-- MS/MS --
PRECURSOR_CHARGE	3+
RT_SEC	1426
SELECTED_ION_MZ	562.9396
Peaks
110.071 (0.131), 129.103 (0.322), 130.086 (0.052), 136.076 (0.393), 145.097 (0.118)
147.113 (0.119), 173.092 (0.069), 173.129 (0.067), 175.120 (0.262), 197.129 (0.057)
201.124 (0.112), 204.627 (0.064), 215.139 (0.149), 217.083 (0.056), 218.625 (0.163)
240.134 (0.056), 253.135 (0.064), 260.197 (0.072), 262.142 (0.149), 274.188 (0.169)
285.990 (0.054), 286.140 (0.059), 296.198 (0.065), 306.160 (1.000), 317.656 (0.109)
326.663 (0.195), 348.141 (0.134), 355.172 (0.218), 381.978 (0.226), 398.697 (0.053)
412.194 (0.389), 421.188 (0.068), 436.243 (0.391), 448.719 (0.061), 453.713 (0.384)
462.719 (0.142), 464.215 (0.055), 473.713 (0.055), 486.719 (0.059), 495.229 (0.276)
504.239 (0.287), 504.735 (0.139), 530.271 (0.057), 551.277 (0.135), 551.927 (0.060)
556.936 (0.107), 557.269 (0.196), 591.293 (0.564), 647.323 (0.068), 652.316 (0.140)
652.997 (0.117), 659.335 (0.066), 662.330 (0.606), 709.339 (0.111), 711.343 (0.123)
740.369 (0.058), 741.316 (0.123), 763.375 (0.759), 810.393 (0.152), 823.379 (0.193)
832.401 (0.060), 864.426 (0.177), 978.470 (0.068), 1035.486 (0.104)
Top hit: RAAHSEGNTTAGLDMR, probability 99%
Modified residues: none | Theoretical neutral mass: 1685.7904 Da | Mass error: +3.9 ppm | Explained intensity: 67% | Protein: T-complex protein 1 subunit beta (CCT2, P78371) | Residues: 466-481 | Precursor neutral mass: 1685.797 Da | Order not shown by the fragments: R1-H4, G12-L13
Peaks accounted for:
110.071 Imm-H
145.097 int(TA-28)
173.092 int(TA)
175.120 y1
217.083 int(SE)
218.625 b4^2
253.135 b5-18^2
262.142 b5^2
286.140 int(GLD)
306.160 y2
317.656 b6-18^2
326.663 b6^2
355.172 b7^2
412.194 b8^2
421.188 y3
436.243 b4
453.713 b9-18^2
462.719 b9^2
504.239 b10-18^2
504.735 b10-17^2
556.936 precursor-18^3
557.269 precursor-17^3
591.293 y5
652.316 b6
662.330 y6
709.339 b7
763.375 y7
823.379 b8
864.426 y8
978.470 y9
1035.486 y10

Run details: Derived from Homo sapiens. Fragmentation was done with HCD.